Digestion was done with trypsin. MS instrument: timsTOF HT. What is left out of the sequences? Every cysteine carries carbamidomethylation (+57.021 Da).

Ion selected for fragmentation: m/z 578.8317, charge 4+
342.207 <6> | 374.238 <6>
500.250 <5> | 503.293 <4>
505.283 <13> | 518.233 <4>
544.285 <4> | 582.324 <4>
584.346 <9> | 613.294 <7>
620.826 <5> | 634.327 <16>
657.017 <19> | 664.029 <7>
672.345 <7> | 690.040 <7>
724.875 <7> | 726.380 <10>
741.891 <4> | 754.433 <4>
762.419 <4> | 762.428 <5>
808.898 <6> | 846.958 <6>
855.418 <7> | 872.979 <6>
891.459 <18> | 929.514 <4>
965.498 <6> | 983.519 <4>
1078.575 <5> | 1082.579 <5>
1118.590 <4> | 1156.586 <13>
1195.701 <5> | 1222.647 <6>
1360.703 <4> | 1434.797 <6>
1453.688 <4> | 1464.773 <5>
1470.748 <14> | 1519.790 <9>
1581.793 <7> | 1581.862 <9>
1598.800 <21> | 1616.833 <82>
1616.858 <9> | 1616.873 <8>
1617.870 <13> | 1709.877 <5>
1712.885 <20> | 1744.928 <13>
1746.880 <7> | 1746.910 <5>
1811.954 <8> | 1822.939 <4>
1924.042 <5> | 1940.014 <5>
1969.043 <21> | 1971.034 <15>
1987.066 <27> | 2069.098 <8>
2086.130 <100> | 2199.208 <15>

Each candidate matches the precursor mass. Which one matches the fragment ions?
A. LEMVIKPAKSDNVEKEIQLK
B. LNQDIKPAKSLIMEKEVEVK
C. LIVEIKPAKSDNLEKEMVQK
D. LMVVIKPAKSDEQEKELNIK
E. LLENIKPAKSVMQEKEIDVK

It is C, LIVEIKPAKSDNLEKEMVQK.

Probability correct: 99%
Peak identities: y18 = 2086.130 | y14 = 1616.833 | y17 = 1987.066 | y17-H2O = 1969.043 | y7 = 891.459 | y5 = 634.327 | y19 = 2199.208 | y4 = 505.283 | y15 = 1744.928 | y13 = 1519.790 | y18-NH3 = 2069.098 | int(PAKSDN) = 613.294 | y12^2+ = 724.875 | y15^2+ = 872.979 | y3 = 374.238 | y15^3+ = 582.324 | y9 = 1118.590 | y16^2+ = 929.514 | int(EKEM) = 518.233 | y6 = 762.419